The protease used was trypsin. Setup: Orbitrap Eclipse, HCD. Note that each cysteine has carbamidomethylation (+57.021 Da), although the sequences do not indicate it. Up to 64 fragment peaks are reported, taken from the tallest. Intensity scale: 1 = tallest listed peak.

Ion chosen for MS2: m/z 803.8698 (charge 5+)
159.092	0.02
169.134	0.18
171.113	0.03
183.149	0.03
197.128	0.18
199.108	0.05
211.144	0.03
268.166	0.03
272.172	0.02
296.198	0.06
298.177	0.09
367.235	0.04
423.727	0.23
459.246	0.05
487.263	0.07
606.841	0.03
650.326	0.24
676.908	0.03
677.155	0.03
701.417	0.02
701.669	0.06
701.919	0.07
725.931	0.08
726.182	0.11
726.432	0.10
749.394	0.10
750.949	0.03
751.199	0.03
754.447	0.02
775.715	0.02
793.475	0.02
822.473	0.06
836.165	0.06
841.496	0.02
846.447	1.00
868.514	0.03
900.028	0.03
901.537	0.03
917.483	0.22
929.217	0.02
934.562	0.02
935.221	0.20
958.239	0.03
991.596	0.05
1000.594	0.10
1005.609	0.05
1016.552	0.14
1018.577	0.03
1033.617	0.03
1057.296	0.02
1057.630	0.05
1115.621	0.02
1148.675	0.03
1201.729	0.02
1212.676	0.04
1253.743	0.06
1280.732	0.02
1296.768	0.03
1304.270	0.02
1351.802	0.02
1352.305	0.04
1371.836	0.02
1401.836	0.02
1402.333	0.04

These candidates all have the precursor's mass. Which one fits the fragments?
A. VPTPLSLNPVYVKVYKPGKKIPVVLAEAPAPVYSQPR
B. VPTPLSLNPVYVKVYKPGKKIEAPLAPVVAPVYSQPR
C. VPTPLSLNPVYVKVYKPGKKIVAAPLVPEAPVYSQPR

B, that is, VPTPLSLNPVYVKVYKPGKKIEAPLAPVVAPVYSQPR. The matched b and y ions number 19 for A, 24 for B and 19 for C.

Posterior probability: 99%
Peak labels:
272.17  y2 +PR
487.26  y4 +SQ
650.33  y5 +Y
749.39  y6 +V
846.45  y7 +P
423.73  y7++
917.48  y8 +A
459.25  y8++
1016.55  y9 +V
1115.62  y10 +V
1212.68  y11 +P
606.84  y11++
197.13  b2 +VP
298.18  b3 +T
822.47  b8
1280.73  b12
754.45  b14++ +KV
900.03  b16++ +YK
841.50  b23+++
1402.33  b26++ +PLA
935.22  b26+++
1000.59  b28+++ +PV
1033.62  b29+++ +V
1057.30  b30+++ +A
169.13  a2
171.11  VA internal
183.15  PL-CO internal
199.11  PT internal
211.14  PL internal
268.17  APV internal
296.20  PVV internal
367.24  APVV internal
1057.63  b30+++ 13C